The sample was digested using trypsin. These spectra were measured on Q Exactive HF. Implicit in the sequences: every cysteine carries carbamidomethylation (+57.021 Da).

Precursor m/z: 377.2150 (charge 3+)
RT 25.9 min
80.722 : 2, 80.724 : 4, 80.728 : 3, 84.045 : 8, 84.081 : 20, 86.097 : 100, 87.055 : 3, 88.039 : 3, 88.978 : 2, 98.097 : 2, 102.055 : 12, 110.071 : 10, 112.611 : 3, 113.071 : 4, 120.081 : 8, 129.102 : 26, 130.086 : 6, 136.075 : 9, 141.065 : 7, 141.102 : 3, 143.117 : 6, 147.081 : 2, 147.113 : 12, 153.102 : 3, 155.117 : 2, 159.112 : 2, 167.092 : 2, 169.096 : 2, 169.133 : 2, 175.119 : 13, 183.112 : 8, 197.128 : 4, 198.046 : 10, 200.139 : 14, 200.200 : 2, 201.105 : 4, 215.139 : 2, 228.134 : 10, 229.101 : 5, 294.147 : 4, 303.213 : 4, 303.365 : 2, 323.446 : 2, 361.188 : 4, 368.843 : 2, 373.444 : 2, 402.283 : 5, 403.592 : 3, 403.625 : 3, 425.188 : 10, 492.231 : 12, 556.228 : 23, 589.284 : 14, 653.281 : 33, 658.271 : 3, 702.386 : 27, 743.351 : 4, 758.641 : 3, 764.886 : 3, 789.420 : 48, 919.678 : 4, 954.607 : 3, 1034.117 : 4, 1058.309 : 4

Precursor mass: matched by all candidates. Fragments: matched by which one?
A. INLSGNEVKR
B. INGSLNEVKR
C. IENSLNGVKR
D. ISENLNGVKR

The answer is A. Matched b and y ions by option: 6 for A, 4 for B, 3 for C and 3 for D.

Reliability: 99%
Annotation: {"y1": 175.119, "y2": 303.213, "y3": 402.283, "y6": 702.386, "y7": 789.420, "b2": 228.134, "a2": 200.139, "imm(E-H2O)": 84.045, "imm(K-NH3)": 84.081, "imm(L/I)": 86.097, "imm(N)": 87.055, "imm(E)": 102.055}